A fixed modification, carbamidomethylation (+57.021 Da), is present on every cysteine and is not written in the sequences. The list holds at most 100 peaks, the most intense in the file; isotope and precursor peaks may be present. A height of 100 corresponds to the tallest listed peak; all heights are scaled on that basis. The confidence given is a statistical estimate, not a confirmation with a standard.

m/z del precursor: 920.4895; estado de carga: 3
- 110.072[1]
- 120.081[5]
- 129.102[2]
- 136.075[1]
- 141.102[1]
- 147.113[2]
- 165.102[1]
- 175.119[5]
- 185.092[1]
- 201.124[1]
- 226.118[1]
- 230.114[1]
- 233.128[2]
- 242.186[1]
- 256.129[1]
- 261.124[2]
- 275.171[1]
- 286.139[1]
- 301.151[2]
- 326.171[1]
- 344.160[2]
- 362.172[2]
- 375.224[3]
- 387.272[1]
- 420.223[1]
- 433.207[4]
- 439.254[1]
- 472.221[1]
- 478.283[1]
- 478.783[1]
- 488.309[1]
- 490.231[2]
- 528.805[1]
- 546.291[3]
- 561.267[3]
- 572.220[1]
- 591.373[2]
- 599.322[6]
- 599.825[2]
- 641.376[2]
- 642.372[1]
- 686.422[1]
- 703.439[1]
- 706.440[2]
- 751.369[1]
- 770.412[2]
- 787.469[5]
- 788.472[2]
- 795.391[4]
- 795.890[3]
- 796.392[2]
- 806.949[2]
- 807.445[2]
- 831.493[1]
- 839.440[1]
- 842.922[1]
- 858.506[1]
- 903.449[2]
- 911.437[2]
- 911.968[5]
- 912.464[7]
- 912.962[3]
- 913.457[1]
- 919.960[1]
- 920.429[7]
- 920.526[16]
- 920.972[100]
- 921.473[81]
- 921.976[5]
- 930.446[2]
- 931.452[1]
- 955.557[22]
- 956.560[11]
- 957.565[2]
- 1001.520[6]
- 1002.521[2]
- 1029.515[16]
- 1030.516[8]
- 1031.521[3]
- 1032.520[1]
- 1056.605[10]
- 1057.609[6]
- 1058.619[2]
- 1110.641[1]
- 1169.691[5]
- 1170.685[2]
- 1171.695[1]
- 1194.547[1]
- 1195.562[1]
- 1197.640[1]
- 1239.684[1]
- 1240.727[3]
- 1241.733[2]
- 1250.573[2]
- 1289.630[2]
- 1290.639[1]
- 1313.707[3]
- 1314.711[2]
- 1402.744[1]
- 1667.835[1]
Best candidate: RLNSAVECVPYTQALTPATALDLVR with an M+1 precursor - good, 85% / RLNSAVECVPYTQ[Deamidated]ALTPATALDLVR - speculative, 5%
Either deamidation, or the instrument picked a heavier isotope.
Modifications: only the fixed ones
Chemical formula: C120H200N34O38S
Calculated monoisotopic mass: 2757.4483 Da
Share of listed intensity explained: 35%
From protein: Adenylyltransferase and sulfurtransferase MOCS3 (MOCS3, O95396)
Position in protein: 147-171
Organism: Homo sapiens
Measured neutral mass: 2758.447 Da (M+1 peak)
Interpreted peaks, taking the likeliest candidate: Y immonium at 136.075, y1 at 175.119, int. TQ at 230.114, int. PY-28 at 233.128, int. PY at 261.124, int. TQA at 301.151, int. PYT-18 at 344.160, int. PYT at 362.172, y3 at 387.272, y9^2+ at 478.283, y9^2+ isotope at 478.783, int. PYTQ at 490.231, y10^2+ at 528.805, int. PYTQA at 561.267, b6 at 641.376, y6 at 686.422, b7 at 770.412, y7 at 787.469, y7 isotope at 788.472, b14^2+ at 795.391, b14^2+ isotope at 795.890, b14^2+ 2nd isotope at 796.392, b15-18^2+ at 842.922, y8 at 858.506, b8 at 930.446, b8 isotope at 931.452, y9 at 955.557, y9 isotope at 956.560, y9 2nd isotope at 957.565, a9 at 1001.520, a9 isotope at 1002.521, b9 at 1029.515, b9 isotope at 1030.516, b9 2nd isotope at 1031.521, b9 3rd isotope at 1032.520, y10 at 1056.605, y10 isotope at 1057.609, y10 2nd isotope at 1058.619, y11 at 1169.691, y11 isotope at 1170.685, y11 2nd isotope at 1171.695, y12 at 1240.727, y12 isotope at 1241.733, b11 at 1289.630, b11 isotope at 1290.639

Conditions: Origin (species): Homo sapiens. Sample details: material: bladder tissue; method: LC-MS/MS, Q Exactive HF. The proteins were cleaved with trypsin. Note that fragmentation was by HCD.